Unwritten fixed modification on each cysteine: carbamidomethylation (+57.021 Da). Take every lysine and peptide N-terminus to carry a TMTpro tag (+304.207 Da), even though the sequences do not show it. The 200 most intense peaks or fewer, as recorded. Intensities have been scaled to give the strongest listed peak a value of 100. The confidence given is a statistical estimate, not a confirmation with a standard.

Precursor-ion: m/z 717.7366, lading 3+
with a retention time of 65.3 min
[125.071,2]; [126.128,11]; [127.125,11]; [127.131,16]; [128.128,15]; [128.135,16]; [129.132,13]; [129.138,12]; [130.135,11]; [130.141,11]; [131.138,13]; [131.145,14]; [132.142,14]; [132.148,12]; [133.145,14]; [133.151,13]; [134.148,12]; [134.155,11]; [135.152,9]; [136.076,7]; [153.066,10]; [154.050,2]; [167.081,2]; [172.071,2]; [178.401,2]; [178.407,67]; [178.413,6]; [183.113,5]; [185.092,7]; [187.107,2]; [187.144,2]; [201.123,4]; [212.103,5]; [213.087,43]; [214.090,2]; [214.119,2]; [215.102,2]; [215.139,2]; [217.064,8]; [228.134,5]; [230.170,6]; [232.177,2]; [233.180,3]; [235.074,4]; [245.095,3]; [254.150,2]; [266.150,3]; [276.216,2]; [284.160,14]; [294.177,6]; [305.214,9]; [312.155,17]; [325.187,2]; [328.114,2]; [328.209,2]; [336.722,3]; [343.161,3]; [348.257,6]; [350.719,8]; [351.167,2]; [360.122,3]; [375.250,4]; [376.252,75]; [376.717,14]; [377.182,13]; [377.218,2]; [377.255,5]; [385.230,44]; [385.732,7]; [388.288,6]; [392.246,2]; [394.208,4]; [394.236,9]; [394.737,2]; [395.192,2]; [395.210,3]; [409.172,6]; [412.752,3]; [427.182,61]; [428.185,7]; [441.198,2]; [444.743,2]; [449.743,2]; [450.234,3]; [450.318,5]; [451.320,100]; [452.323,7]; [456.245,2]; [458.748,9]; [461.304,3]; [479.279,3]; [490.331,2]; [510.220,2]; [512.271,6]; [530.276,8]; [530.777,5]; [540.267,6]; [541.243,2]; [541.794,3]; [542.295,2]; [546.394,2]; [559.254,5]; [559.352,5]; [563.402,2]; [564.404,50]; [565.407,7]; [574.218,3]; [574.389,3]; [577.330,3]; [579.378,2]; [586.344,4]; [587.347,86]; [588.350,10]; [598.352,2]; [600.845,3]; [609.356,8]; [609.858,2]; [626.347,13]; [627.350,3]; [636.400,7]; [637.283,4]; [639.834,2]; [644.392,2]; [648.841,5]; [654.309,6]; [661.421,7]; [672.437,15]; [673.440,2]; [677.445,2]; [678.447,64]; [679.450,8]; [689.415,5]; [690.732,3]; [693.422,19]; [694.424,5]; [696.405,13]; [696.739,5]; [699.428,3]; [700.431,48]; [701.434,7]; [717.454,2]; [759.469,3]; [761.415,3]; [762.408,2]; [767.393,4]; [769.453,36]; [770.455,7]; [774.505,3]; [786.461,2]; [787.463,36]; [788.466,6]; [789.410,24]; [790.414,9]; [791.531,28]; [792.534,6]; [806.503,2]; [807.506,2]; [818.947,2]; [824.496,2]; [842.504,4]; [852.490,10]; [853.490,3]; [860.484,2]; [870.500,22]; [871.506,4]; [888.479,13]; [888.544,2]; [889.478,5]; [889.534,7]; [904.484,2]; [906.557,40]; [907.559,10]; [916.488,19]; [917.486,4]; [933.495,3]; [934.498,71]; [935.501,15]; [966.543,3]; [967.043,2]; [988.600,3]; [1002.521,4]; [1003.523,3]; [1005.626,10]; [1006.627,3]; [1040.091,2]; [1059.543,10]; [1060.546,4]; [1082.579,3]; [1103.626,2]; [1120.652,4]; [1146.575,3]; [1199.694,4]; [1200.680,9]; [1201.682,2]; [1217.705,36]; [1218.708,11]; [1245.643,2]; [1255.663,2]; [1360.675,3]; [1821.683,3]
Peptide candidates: {"APNISM[Oxidation]PDVDLNLK": "99%"}
Calculated mass: 2150.1902 Da
Share of listed intensity explained: 72%
Bonds covered: 12 of 13
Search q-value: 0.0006
Protein: Neuroblast differentiation-associated protein AHNAK (AHNAK, Q09666)
Protein's organism: Homo sapiens
Neutral mass: 2150.188 Da
Fragment matches: 126.13 tag reporter | 127.13 tag reporter | 127.13 tag reporter | 128.13 tag reporter | 128.14 tag reporter | 129.13 tag reporter | 129.14 tag reporter | 130.14 tag reporter | 130.14 tag reporter | 131.14 tag reporter | 131.15 tag reporter | 132.14 tag reporter | 132.15 tag reporter | 133.15 tag reporter | 133.15 tag reporter | 134.15 tag reporter | 134.16 tag reporter | 135.15 tag reporter | 183.11 int. IS-H2O | 185.09 int. PD-CO | 187.11 int. DV-CO | 201.12 int. IS | 212.10 int. PN | 213.09 int. PD | 214.09 int. PD M+1 | 215.10 int. DV | 217.06 int. SM[Oxidation]-H2O | 228.13 int. NI | 235.07 int. SM[Oxidation] | 245.10 int. M[Oxidation]P | 305.21 tag ion | 312.16 int. PDV | 325.19 int. PNI | 343.16 int. DLN | 348.26 a1 | 360.12 int. M[Oxidation]PD | 376.25 b1 | 427.18 int. PDVD | 428.19 int. PDVD M+1 | 451.32 y1 | 452.32 y1 M+1 | 456.25 int. DLNL | 540.27 int. PDVDL | 546.39 y2-H2O | 559.25 int. PNISM[Oxidation] | 559.35 a3 | 564.40 y2 | 565.41 y2 M+1 | 587.35 b3 | 588.35 b3 M+1 | 600.85 y8-NH3++ | 609.36 y8++ | 609.86 y8++ M+1 | 654.31 int. PDVDLN | 661.42 y3-NH3 | 672.44 a4 | 673.44 a4 M+1 | 678.45 y3 | 679.45 y3 M+1 | 696.41 p-CH4SO+++ | 696.74 p-CH4SO+++ M+1 | 700.43 b4 | 701.43 b4 M+1 | 759.47 a5 | 769.45 b5-H2O | 770.46 b5-H2O M+1 | 774.51 y4-NH3 | 787.46 b5 | 788.47 b5 M+1 | 791.53 y4 | 792.53 y4 M+1 | 870.50 b6-CH4SO | 871.51 b6-CH4SO M+1 | 888.48 y13++ | 888.54 y5-H2O | 889.53 y5-NH3 | 906.56 y5 | 907.56 y5 M+1 | 916.49 b6-H2O | 917.49 b6-H2O M+1 | 934.50 b6 | 935.50 b6 M+1 | 988.60 y6-NH3 | 1005.63 y6 | 1006.63 y6 M+1 | 1082.58 b8-CH4SO | 1103.63 y7-NH3 | 1120.65 y7 | 1146.58 b8 | 1199.69 y8-H2O | 1200.68 y8-NH3 | 1201.68 y8-NH3 M+1 | 1217.71 y8 | 1218.71 y8 M+1 | 1245.64 b9 | 1360.68 b10

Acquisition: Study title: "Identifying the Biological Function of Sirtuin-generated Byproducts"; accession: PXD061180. The sample derives from Homo sapiens. The sample: strain: HCT116; material: cell lysate; extract: soluble fraction after 48-58 °C heat gradient; multiplexed treatments: water control, O-acetyl-ADP-ribose, ADP-ribose, nicotinamide, NAD, AMP (1 mM each). The peptides come from proteins digested with trypsin. Tandem mass spectra were obtained on Orbitrap Fusion Lumos by means of HCD fragmentation.